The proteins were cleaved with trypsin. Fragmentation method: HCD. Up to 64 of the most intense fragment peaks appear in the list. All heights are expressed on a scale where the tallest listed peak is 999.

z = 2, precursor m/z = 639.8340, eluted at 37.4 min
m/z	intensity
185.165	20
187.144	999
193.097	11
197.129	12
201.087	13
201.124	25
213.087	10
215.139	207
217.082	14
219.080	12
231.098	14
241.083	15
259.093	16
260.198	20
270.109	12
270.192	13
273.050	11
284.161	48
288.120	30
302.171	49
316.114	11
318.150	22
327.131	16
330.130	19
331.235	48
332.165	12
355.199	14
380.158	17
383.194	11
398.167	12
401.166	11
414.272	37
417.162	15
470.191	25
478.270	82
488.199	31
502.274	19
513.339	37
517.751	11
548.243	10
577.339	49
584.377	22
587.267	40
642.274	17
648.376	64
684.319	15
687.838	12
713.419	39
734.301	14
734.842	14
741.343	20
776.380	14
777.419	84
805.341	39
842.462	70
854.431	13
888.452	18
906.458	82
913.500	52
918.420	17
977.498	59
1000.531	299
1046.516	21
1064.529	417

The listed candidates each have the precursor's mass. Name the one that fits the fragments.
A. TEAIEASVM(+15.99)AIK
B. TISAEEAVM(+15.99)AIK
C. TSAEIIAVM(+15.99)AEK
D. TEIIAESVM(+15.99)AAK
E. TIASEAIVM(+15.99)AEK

B, namely TISAEEAVM(+15.99)AIK.

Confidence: 99%
Peak labels:
mz,ion
187.14,a2
197.13,b2-H2O
201.09,AE internal
201.12,IS internal
215.14,b2
219.08,M(+15.99)A internal
231.10,EE-CO internal
241.08,EE-H2O internal
259.09,EE internal
260.20,y2
270.11,SAE-H2O internal
284.16,b3-H2O
288.12,SAE internal
302.17,b3
318.15,AVM(+15.99) internal
330.13,AEE internal
331.24,y3
332.17,M(+15.99)AI internal
355.20,b4-H2O
401.17,AEEA internal
414.27,y4-CH4SO
417.16,SAEE internal
478.27,y4
513.34,y5-CH4SO
577.34,y5
584.38,y6-CH4SO
648.38,y6
684.32,b7-H2O
713.42,y7-CH4SO
777.42,y7
842.46,y8-CH4SO
888.45,y8-H2O
906.46,y8
913.50,y9-CH4SO
977.50,y9
1000.53,y10-CH4SO
1046.52,y10-H2O
1064.53,y10